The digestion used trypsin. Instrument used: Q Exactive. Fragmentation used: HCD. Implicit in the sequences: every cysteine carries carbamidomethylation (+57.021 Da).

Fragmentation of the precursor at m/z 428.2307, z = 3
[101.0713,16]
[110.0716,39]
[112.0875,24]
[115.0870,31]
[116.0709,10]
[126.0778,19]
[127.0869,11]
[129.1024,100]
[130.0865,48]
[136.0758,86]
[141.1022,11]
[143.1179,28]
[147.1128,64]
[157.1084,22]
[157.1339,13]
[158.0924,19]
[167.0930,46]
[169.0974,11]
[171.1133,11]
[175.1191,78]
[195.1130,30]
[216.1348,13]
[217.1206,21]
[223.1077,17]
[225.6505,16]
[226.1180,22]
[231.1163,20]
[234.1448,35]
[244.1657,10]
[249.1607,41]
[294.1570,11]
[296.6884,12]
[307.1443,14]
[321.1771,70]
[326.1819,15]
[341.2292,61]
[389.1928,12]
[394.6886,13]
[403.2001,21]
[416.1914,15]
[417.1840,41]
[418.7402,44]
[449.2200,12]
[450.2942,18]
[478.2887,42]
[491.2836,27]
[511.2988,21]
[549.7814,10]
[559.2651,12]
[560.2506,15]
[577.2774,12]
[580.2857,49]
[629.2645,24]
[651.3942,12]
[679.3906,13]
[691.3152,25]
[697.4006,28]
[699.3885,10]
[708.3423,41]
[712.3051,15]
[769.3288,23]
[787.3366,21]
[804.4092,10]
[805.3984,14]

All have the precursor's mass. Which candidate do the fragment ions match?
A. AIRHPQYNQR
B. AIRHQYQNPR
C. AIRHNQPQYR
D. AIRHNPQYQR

AIRHPQYNQR, choice A. Counting the matched b and y ions gives 8 for A, 6 for B, 6 for C and 6 for D.

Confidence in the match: almost certain, 99%
Identified fragments:
m/z 175.1191: y1 +R
m/z 580.2857: y4 +YNQ
m/z 708.3423: y5 +Q
m/z 805.3984: y6 +P
m/z 403.2001: y6(2+)
m/z 549.7814: y8(2+) +RH
m/z 341.2292: b3 +AIR
m/z 478.2887: b4 +H
m/z 157.1084: y1-H2O
m/z 158.0924: y1-NH3
m/z 691.3152: y5-NH3
m/z 394.6886: y6-NH3(2+)
m/z 157.1339: a2
m/z 450.2942: a4
m/z 101.0713: immonium Q
m/z 110.0716: immonium H
m/z 112.0875: immonium R-NH3
m/z 136.0758: immonium Y